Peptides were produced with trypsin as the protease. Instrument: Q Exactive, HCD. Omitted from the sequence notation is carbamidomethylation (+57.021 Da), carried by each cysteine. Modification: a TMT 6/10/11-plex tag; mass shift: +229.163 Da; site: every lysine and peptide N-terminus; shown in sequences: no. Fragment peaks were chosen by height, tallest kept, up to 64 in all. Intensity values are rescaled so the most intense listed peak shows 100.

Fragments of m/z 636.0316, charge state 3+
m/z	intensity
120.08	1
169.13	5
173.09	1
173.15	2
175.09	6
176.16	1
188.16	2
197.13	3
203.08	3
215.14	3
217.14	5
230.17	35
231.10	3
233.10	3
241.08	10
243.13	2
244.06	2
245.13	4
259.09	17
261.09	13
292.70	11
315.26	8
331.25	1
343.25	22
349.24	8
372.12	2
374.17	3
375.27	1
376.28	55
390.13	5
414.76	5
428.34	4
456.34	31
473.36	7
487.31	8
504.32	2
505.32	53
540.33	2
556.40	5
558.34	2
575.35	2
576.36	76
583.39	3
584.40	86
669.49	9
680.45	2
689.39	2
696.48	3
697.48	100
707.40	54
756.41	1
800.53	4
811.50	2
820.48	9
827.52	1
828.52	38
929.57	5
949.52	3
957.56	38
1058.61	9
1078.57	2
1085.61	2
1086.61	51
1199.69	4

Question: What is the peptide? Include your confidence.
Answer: LIQLMEEIMAEK
Conf.: high

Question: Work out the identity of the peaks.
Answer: 175.09 internal MA-CO, 203.08 internal MA, 215.14 internal EI-CO, 217.14 internal LM-CO, 230.17 intact tag, 231.10 internal EE-CO, 233.10 internal ME-CO, 241.08 internal EE-H2O, 243.13 internal EI, 245.13 internal LM, 259.09 internal EE, 261.09 internal ME, 315.26 a1, 343.25 b1, 372.12 internal MEE-H2O, 374.17 internal LME, 376.28 y1, 390.13 internal MEE, 428.34 a2, 456.34 b2, 487.31 y2-H2O, 505.32 y2, 556.40 a3, 558.34 y3-H2O, 576.36 y3, 584.40 b3, 669.49 a4, 680.45 b4-NH3, 689.39 y4-H2O, 697.48 b4, 707.40 y4, 800.53 a5, 811.50 b5-NH3, 820.48 y5, 828.52 b5, 929.57 a6, 949.52 y6, 957.56 b6, 1058.61 a7, 1078.57 y7, 1086.61 b7, 1199.69 b8

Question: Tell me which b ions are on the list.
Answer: b1, b2, b3, b4, b5, b6, b7 and b8.

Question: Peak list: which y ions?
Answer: y1, y2, y3, y4, y5, y6 and y7.

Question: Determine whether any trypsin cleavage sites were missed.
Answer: Missed sites: 0.

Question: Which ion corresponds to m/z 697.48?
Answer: The m/z 697.48 peak is b4, meaning the first 4 residues (LIQL), charge 1+.